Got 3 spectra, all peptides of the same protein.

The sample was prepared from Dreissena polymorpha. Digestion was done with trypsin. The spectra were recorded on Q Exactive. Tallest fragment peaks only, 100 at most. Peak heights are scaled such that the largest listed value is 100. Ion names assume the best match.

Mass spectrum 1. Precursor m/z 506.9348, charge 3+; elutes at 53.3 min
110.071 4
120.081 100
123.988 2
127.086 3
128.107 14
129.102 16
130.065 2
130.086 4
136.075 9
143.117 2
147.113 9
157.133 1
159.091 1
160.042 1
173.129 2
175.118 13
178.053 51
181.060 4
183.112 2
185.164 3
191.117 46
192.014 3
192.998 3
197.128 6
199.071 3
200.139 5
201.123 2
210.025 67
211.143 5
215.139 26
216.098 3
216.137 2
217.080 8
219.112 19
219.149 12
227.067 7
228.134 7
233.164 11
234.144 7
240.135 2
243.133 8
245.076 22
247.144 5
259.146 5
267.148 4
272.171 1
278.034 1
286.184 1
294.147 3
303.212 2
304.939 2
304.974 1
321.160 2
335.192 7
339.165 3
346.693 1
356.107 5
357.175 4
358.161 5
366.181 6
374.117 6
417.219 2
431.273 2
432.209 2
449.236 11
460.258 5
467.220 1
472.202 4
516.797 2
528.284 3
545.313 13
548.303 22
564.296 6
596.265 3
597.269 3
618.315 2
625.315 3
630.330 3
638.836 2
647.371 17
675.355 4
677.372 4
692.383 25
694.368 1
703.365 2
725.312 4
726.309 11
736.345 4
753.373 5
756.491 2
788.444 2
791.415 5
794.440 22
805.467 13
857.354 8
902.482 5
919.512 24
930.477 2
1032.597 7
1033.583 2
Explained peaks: 147.113 [y1 +K]; 303.212 [y2 +R]; 431.273 [y3 +Q]; 216.137 [y3 2+]; 545.313 [y4 +N]; 692.383 [y5 +F]; 346.693 [y5 2+]; 805.467 [y6 +L]; 919.512 [y7 +N]; 460.258 [y7 2+]; 1032.597 [y8 +I]; 516.797 [y8 2+]; 638.836 [y10 2+ +DE]; 703.365 [y11 2+ +E]; 243.133 [b2 +LE]; 358.161 [b3 +D]; 129.102 [y1-H2O]; 130.086 [y1-NH3]; 286.184 [y2-NH3]; 528.284 [y4-NH3]; 675.355 [y5-NH3]; 788.444 [y6-NH3]; 902.482 [y7-NH3]; 630.330 [y10-NH3 2+]; 215.139 [a2]; 339.165 [internal-EIN-H2O]; 356.107 [internal-EDE-H2O]; 357.175 [internal-EIN]; 374.117 [internal-EDE]; 472.202 [internal-DEIN]; 120.081 [immonium F]
Best match: LEDEINLFNQRK
Probability: 0.99
Other contenders: none close

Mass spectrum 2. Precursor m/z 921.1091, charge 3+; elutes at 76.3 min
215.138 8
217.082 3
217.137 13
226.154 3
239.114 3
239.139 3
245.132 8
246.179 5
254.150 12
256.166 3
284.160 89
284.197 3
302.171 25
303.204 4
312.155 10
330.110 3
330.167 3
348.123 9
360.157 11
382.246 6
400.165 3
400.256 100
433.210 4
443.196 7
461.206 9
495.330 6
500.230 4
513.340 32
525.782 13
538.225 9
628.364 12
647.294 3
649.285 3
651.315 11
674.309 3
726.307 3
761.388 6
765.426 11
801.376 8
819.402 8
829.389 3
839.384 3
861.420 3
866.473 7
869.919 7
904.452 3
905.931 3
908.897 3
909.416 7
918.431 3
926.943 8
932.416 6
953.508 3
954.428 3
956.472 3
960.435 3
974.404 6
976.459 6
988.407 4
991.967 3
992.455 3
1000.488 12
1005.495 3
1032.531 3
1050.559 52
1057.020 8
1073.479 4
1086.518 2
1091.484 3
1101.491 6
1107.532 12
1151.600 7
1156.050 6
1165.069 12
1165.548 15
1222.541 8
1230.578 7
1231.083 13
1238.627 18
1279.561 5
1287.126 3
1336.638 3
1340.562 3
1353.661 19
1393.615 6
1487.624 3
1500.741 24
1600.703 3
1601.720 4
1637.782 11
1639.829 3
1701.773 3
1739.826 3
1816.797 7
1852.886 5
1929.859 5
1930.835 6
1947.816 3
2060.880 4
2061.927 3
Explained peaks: 246.179 [y2 +VK]; 303.204 [y3 +G]; 400.256 [y4 +P]; 513.340 [y5 +L]; 628.364 [y6 +D]; 765.426 [y7 +H]; 866.473 [y8 +T]; 953.508 [y9 +S]; 1050.559 [y10 +P]; 525.782 [y10 2+]; 1151.600 [y11 +T]; 1238.627 [y12 +S]; 1353.661 [y13 +D]; 1500.741 [y14 +F]; 1637.782 [y15 +H]; 819.402 [y15 2+]; 869.919 [y16 2+ +T]; 1852.886 [y17 +N]; 926.943 [y17 2+]; 1000.488 [y18 2+ +F]; 1057.020 [y19 2+ +L]; 1107.532 [y20 2+ +T]; 1165.069 [y21 2+ +D]; 1230.578 [y22 2+ +M]; 1287.126 [y23 2+ +L]; 302.171 [b3 +STL]; 433.210 [b4 +M]; 649.285 [b6 +DT]; 382.246 [y4-H2O]; 1032.531 [y10-H2O]; 1336.638 [y13-NH3]; 861.420 [y16-NH3 2+]; 918.431 [y17-NH3 2+]; 991.967 [y18-NH3 2+]; 1156.050 [y21-H2O 2+]; 284.160 [b3-H2O]; 215.138 [internal-TL]; 217.082 [internal-DT]; 217.137 [internal-LM-CO]; 239.114 [internal-TH]; 245.132 [internal-LM]; 254.150 [internal-PGV]; 312.155 [internal-DTL-H2O]; 330.110 [internal-MDT-H2O]; 330.167 [internal-DTL]; 348.123 [internal-MDT]; 360.157 [internal-LMD]; 461.206 [internal-TLMD]; 538.225 [internal-PSTHD]; 1231.083 [y22 2+ iso1]
Best match: STLMDTLFNTHFDSTPSTHDLPGVK
Probability: 0.99
Other contenders: none close

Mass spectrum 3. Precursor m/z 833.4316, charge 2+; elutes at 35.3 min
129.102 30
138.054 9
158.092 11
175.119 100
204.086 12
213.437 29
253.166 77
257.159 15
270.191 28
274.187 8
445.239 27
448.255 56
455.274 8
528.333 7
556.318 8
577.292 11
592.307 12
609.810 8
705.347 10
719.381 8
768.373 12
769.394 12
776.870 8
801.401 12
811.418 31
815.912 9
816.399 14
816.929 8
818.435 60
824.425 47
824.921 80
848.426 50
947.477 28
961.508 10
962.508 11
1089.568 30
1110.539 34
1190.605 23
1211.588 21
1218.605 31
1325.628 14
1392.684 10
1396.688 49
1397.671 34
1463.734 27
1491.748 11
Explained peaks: 175.119 [y1 +R]; 274.187 [y2 +V]; 448.255 [y4 +SS]; 577.292 [y5 +E]; 705.347 [y6 +Q]; 818.435 [y7 +L]; 947.477 [y8 +E]; 1110.539 [y9 +Y]; 1211.588 [y10 +T]; 1325.628 [y11 +N]; 1396.688 [y12 +A]; 270.191 [b2 +LR]; 455.274 [b4 +AN]; 556.318 [b5 +T]; 719.381 [b6 +Y]; 848.426 [b7 +E]; 961.508 [b8 +L]; 1089.568 [b9 +Q]; 1218.605 [b10 +E]; 609.810 [b10 2+]; 1392.684 [b12 +SS]; 1491.748 [b13 +V]; 158.092 [y1-NH3]; 257.159 [y2-NH3]; 801.401 [y7-NH3]; 768.373 [y13-NH3 2+]; 253.166 [b2-NH3]; 824.425 [precursor-H2O 2+]; 824.921 [precursor-NH3 2+]; 962.508 [b8 iso1]
Best match: LRANTYELQESSVR
Probability: 0.99
Other contenders: none close

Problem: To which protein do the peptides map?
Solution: Septin (DPMN_159526, A0A9D4IMX2).

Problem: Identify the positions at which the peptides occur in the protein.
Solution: STLMDTLFNTHFDSTPSTHDLPGVK (78-102), LRANTYELQESSVR (103-116), LEDEINLFNQRK (407-418).

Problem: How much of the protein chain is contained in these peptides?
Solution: They cover 12% of the protein, 51 of its 433 residues.